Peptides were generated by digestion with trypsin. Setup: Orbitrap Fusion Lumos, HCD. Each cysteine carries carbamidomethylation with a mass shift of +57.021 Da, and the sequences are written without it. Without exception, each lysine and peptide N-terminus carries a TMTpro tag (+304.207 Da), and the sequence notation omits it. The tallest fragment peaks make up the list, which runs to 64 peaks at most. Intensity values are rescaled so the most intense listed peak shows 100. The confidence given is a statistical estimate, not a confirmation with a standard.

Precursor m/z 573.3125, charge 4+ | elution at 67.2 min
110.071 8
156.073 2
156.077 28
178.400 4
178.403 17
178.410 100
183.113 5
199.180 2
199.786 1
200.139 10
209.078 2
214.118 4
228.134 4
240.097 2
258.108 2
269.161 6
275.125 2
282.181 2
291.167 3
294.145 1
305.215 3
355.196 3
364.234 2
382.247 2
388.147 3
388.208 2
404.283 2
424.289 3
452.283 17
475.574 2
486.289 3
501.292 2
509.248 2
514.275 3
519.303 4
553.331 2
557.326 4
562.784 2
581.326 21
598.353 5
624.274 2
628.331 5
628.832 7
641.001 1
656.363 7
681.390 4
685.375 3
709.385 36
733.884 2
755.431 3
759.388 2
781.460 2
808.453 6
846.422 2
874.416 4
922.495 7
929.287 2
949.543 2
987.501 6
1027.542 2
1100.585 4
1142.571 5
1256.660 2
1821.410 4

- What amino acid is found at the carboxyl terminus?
  H (histidine).

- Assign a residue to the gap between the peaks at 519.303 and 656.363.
  Between the peaks lies a gap of 137.060, matching histidine (H), for which the residue mass is 137.059.

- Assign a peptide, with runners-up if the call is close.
  FEQVNLLDSNAVHHIIH
Probability: 99%

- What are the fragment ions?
  110.07 imm H, 156.08 y1, 200.14 int. QV-28, 214.12 int. VN, 228.13 int. QV, 240.10 int. EQ-18, 258.11 int. EQ, 269.16 y2, 275.13 int. HH, 305.22 whole tag, 364.23 y3-18, 382.25 y3, 388.15 int. DSNA, 388.21 int. HHI, 424.29 a1, 452.28 b1, 501.29 y4-18, 514.28 y9^2, 519.30 y4, 553.33 a2, 562.78 y10-18^2, 581.33 b2, 628.33 y11^2, 656.36 y5, 681.39 a3, 709.39 b3, 755.43 y6, 808.45 b4, 922.50 b5, 1027.54 y9, 1142.57 y10

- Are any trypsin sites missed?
  No, none.